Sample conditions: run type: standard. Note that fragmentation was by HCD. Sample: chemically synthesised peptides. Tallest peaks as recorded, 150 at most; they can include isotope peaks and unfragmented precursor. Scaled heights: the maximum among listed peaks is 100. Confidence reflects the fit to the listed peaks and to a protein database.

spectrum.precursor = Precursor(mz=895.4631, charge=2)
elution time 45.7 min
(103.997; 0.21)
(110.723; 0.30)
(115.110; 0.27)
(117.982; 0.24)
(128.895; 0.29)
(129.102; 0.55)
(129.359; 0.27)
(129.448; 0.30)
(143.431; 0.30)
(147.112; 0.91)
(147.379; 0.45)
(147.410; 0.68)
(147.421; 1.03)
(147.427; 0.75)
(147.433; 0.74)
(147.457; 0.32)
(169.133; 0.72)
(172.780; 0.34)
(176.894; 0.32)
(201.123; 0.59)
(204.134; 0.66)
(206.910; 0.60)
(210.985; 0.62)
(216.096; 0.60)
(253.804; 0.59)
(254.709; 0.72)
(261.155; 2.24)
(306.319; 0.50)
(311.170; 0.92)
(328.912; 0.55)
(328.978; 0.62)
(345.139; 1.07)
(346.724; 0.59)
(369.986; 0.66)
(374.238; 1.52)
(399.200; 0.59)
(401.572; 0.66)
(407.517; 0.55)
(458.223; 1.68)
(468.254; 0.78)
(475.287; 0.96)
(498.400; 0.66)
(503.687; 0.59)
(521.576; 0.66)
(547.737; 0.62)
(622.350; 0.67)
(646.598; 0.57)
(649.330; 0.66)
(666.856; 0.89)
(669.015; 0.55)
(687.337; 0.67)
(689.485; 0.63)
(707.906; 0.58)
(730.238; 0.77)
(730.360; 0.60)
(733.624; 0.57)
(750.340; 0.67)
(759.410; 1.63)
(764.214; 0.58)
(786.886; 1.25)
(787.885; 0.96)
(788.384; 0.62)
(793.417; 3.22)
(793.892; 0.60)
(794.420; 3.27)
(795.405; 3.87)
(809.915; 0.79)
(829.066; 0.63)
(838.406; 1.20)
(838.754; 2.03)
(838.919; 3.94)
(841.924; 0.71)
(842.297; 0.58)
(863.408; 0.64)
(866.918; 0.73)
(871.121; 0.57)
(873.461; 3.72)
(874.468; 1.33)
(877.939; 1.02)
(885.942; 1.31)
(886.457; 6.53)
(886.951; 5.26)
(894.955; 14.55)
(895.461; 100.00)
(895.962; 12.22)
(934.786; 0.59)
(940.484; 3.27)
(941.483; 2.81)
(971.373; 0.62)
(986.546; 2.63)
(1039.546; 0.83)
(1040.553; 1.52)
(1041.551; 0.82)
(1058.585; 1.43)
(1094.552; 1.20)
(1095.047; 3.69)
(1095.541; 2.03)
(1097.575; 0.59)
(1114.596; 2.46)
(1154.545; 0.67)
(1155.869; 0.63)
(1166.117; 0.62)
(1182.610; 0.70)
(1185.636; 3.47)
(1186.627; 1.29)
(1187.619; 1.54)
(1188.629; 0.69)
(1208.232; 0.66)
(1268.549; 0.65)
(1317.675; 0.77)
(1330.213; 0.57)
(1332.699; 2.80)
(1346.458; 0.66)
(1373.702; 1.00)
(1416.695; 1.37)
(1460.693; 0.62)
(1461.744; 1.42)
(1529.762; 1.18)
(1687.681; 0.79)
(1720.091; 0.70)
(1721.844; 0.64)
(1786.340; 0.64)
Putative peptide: LSQEFAQLNHFTLGGK
Confidence: high
Molecular formula: C81H124N22O24
Monoisotopic mass: 1788.9159 Da
Precursor error: -2.4 ppm
Share of listed intensity explained: 65%
Precursor neutral mass: 1788.912 Da
Assignments: 147.11 y1 | 204.13 y2 | 261.16 y3 | 374.24 y4 | 475.29 y5 | 622.35 y6 | 759.41 y7 | 873.46 y8 | 986.55 y9 | 1114.60 y10 | 1185.64 y11 | 1332.70 y12 | 666.86 y12^2 | 1461.74 y13 | 795.41 y14^2 | 838.92 y15^2 | 201.12 b2 | 458.22 b4 | 1416.70 b12 | 1529.76 b13 | 793.89 b14^2 | 129.10 y1-H2O | 1097.58 y10-NH3 | 786.89 y14-NH3^2 | 311.17 b3-H2O | 886.46 precursor-H2O^2 | 895.46 precursor^2 | 216.10 int. SQ | 345.14 int. SQE | 874.47 y8 M+1 | 886.95 precursor-H2O^2 M+1 | 895.96 precursor^2 M+1
Another precursor seems to contribute: ITNSGEFVFPLDSPHK, charge 2, m/z 894.45; its peaks: 468.25 y4 | 793.42 y7 | 940.48 y8 | 1186.63 y10